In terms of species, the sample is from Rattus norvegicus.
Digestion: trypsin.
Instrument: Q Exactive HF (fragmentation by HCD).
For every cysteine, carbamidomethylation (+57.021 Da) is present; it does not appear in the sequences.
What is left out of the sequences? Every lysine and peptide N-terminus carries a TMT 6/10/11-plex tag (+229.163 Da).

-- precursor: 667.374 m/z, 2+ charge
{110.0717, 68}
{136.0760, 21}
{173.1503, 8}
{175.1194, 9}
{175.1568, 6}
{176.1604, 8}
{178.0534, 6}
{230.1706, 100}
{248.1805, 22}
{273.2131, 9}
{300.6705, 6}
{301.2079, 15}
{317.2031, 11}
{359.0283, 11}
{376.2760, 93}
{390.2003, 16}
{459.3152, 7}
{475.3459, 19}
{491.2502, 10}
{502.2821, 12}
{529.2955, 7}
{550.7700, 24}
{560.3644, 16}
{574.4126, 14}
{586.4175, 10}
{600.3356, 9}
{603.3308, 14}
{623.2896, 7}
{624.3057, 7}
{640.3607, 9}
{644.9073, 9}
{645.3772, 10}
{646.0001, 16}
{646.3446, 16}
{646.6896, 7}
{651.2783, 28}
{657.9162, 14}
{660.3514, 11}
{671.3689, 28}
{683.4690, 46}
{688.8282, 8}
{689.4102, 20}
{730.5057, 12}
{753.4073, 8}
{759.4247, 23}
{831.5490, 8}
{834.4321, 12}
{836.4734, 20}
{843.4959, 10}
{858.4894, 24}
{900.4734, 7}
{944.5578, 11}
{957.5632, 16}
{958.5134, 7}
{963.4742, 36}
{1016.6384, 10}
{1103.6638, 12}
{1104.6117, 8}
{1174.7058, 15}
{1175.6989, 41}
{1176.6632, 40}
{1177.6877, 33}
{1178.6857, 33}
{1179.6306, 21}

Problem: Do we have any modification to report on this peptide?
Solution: The answer is no.

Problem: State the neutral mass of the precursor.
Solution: From (m/z − 1.00728) × 2 we get 1332.733 Da.

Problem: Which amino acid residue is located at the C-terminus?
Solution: The residue is lysine (K).

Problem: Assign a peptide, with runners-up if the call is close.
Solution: CTCPPLK [0.98]

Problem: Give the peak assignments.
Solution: cleaved tag = 230.1706 | y1 = 376.2760 | b1 = 390.2003 | b2 = 491.2502 | y3 = 586.4175 | a3 = 623.2896 | b3 = 651.2783 | y4 = 683.4690 | y5 = 843.4959 | y6 = 944.5578
Apparently also in the isolation window: SGGATGVVVK, charge 2, m/z 666.92; its peaks: y2 = 475.3459 | b4 = 502.2821 | y3 = 574.4126 | b5 = 603.3308 | b6 = 660.3514 | y5 = 730.5057 | b7 = 759.4247 | y6 = 831.5490 | b8 = 858.4894 | b9 = 957.5632 | y9 = 1016.6384